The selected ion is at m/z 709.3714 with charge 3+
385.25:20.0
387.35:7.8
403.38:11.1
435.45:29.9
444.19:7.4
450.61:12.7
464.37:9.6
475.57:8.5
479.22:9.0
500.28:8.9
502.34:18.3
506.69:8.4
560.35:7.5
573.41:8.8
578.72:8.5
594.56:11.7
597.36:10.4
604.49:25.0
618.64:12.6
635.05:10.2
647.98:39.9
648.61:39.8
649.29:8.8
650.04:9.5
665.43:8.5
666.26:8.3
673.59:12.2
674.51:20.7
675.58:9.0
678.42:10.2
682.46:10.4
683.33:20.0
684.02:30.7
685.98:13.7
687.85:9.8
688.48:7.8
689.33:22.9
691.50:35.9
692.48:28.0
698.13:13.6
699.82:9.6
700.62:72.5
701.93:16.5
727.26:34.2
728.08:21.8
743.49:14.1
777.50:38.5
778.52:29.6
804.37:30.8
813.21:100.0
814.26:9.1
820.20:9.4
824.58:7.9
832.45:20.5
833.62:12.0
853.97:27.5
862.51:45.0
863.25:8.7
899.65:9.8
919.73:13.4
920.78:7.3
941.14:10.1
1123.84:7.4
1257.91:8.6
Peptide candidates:
* [+42.0106]-SDSAVATSASPVAAPPATVEKK, probability 99%
Elemental formula: C91H152N24O34
Mass error: +1.0 ppm
Backbone bonds with an ion: 6 of 21
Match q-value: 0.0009
Order taken from the database: S1-V5, S8-A9, S10-V12, P15-K22
Peak assignments: y17²⁺ (813.21) | y13²⁺ (647.98) | y16²⁺ (777.50) | y15²⁺ (727.26) | y8²⁺ (435.45) | y5 or y12²⁺ (604.49) | b7 or y14-H2O²⁺ (674.51) | b9 (832.45) | b4-H2O (385.25) | b5 (502.34) | b8-H2O (743.49) | b9+i (833.62) | b4 or y12³⁺ (403.38) | b6 (573.41) | y10²⁺ (506.69)

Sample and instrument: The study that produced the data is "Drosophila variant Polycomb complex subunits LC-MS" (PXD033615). In terms of species, the sample is from Drosophila melanogaster. Experimental condition: material: embryo nuclear extract; time: 12 to 24 h embryos; treatment: bait Ez and jing (split-tag); genotype: split-tag transgenic line; method: split-tag affinity purification. Protease: trypsin. The method of fragmentation was CID. The fragment scans are low resolution (about ±0.5 m/z).